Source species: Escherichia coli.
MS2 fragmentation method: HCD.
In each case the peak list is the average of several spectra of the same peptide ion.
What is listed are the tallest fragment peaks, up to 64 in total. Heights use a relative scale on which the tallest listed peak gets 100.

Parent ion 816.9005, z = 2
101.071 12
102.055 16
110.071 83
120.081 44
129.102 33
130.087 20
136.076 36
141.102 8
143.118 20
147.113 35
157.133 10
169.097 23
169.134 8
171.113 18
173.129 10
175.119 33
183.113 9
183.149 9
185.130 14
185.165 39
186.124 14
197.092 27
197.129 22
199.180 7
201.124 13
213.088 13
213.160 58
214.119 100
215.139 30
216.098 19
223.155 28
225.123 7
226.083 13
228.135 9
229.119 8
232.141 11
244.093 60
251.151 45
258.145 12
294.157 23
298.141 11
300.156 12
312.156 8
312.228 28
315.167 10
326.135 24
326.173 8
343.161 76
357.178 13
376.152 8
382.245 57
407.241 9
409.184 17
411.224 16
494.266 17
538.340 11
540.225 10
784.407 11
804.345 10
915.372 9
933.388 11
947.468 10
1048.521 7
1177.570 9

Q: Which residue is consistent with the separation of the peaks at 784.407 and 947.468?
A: Observed difference: 163.061. Matching residue: tyrosine (Y). Residue mass: 163.063.

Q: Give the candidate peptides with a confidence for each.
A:
  VNEIETYMDGVHLI (prob. 99%)

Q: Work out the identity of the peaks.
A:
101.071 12 ?
102.055 16 Imm-E
110.071 83 Imm-H
120.081 44 ?
129.102 33 ?
130.087 20 ?
136.076 36 Imm-Y
141.102 8 ?
143.118 20 ?
147.113 35 ?
157.133 10 ?
169.097 23 ?
169.134 8 ?
171.113 18 ?
173.129 10 ?
175.119 33 ?
183.113 9 ?
183.149 9 ?
185.130 14 ?
185.165 39 ?
186.124 14 a2
197.092 27 b2-NH3
197.129 22 ?
199.180 7 ?
201.124 13 ?
213.088 13 ?
213.160 58 ?
214.119 100 b2
215.139 30 ?
216.098 19 ?
223.155 28 ?
225.123 7 ?
226.083 13 ?
228.135 9 ?
229.119 8 ?
232.141 11 ?
244.093 60 ?
251.151 45 ?
258.145 12 ?
294.157 23 GVH internal
298.141 11 ?
300.156 12 ?
312.156 8 ?
312.228 28 ?
315.167 10 a3
326.135 24 b3-NH3
326.173 8 ?
343.161 76 b3
357.178 13 NEI internal
376.152 8 ?
382.245 57 y3
407.241 9 GVHL internal
409.184 17 DGVH internal
411.224 16 ?
494.266 17 ?
538.340 11 y5
540.225 10 ?
784.407 11 y7
804.345 10 ?
915.372 9 ?
933.388 11 ?
947.468 10 y8
1048.521 7 y9
1177.570 9 y10